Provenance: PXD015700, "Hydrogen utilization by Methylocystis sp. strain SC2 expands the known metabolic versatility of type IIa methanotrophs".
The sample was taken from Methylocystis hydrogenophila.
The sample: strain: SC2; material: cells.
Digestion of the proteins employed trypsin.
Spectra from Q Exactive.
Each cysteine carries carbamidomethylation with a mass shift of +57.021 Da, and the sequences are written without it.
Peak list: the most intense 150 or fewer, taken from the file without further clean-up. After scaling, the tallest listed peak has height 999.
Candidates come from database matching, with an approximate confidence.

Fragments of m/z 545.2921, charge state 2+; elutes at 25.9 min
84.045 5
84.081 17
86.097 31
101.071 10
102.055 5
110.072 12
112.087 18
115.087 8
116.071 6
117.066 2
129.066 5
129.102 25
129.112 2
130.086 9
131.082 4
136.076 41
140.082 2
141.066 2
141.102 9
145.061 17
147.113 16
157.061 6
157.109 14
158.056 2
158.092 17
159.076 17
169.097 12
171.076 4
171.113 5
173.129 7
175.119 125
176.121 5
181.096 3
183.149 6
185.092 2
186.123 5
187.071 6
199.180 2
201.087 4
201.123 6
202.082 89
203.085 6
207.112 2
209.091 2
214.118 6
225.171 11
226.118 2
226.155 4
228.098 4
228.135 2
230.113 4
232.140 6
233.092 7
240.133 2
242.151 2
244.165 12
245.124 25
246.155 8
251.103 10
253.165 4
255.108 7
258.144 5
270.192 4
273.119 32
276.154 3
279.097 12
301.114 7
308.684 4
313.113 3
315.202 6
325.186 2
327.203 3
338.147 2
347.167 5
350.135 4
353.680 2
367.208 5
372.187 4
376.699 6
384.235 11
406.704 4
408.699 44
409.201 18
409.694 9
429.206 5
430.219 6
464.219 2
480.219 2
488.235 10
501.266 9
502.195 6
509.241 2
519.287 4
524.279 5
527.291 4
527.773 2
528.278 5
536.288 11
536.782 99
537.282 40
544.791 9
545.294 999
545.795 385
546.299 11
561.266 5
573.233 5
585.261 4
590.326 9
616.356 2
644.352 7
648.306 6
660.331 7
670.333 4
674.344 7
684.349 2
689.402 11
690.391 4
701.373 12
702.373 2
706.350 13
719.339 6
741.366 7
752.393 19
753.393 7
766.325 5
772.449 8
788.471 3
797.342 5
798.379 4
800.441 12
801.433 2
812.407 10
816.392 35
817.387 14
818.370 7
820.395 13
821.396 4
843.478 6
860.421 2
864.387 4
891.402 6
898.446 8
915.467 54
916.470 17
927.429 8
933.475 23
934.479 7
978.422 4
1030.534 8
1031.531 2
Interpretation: RINPYGVDR
How sure: very strong, 99%
Molecular formula: C47H76N16O14 | Calculated monoisotopic mass: 1088.5727 Da | Mass error: -2.8 ppm | Explained intensity: 70% | Bonds covered: 7 of 8 | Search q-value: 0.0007 | Stretches of unproven order: P4-Y5
Ions assigned:
175.12  y1
706.35  y6
353.68  y6²⁺
820.40  y7
933.48  y8
270.19  b2
384.24  b3
644.35  b5
701.37  b6
800.44  b7
915.47  b8
157.11  y1-H2O
158.09  y1-NH3
273.12  y2-NH3
372.19  y3-NH3
429.21  y4-NH3
253.17  b2-NH3
367.21  b3-NH3
232.14  b4-H2O²⁺
684.35  b6-NH3
898.45  b8-NH3
129.11  a1
616.36  a5
772.45  a7
536.29  parent-H2O²⁺
536.78  parent-NH3²⁺
545.29  parent²⁺
228.14  internal-IN
325.19  internal-INP
86.10  immonium L/I
112.09  immonium R-NH3
136.08  immonium Y
176.12  y1 M+1
537.28  parent-NH3²⁺ M+1
545.80  parent²⁺ M+1
546.30  parent²⁺ M+2
702.37  b6 M+1
821.40  y7 M+1
916.47  b8 M+1
934.48  y8 M+1
Probably co-isolated: YDAAEHAWK [z=2] - y1 147.11, b2 279.10, b3 350.14, y5 670.33, y6 741.37, y7 812.41, y8 927.43